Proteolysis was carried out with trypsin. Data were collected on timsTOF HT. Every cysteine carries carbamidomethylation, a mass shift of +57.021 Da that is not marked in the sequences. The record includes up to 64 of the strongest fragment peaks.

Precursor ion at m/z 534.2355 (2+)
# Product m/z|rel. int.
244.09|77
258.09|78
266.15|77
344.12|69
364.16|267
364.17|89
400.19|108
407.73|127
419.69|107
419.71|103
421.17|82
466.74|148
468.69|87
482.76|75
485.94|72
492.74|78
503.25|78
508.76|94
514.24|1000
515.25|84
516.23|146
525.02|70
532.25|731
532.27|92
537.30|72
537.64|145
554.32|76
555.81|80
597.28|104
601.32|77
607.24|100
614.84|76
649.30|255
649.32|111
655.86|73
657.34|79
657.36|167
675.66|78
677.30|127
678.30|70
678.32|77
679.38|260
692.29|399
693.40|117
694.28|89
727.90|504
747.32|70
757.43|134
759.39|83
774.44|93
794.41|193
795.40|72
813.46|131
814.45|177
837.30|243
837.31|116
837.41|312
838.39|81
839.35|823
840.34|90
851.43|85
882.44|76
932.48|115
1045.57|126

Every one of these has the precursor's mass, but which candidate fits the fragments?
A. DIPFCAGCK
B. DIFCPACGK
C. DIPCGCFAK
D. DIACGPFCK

B. Series b and y, matched ions: 2 for A, 4 for B, 1 for C and 1 for D.

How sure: 98%
Peak labels:
839.35 → y7
532.25 → y5
692.29 → y6
364.16 → y3
Another precursor seems to contribute: RDQNYPGAIAIHHPNVAEK (4+), giving b3 400.19, b4 514.24, y6 657.36, b5 677.30, y7 794.41